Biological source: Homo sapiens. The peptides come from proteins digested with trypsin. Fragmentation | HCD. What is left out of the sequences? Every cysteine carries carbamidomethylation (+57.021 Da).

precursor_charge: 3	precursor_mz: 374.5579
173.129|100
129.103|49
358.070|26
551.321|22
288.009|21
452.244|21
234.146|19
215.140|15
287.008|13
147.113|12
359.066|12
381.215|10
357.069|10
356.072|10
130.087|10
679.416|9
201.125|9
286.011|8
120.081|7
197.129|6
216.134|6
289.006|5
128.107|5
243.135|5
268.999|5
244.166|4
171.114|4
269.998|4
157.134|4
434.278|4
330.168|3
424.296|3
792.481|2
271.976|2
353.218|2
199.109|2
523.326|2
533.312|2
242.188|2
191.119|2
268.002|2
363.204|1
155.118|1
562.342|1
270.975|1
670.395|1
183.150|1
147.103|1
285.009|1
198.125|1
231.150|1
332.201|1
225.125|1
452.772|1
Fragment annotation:
147.113: y1+ +K
234.146: y2+ +S
381.215: y3+ +F
551.321: y5+ +VA
679.416: y6+ +K
201.125: b2+ +SL
330.168: b3+ +E
129.103: y1-H2O+
130.087: y1-NH3+
216.134: y2-H2O+
363.204: y3-H2O+
533.312: y5-H2O+
173.129: a2+
171.114: internal VA
215.140: internal LE-CO
225.125: internal LE-H2O
242.188: internal LK
243.135: internal LE
120.081: immonium F
Hits: {"SLELKVAFSK": "99%"}
Elemental formula: C52H88N12O15; Mass error: +2.4 ppm; Protein match: Glutathione S-transferase C-terminal domain-containing protein (GSTCD, Q8NEC7); Location: 236-245; Species: Homo sapiens; Observed mass: 1120.652 Da; Stretches of unproven order: S1-L2, V6-A7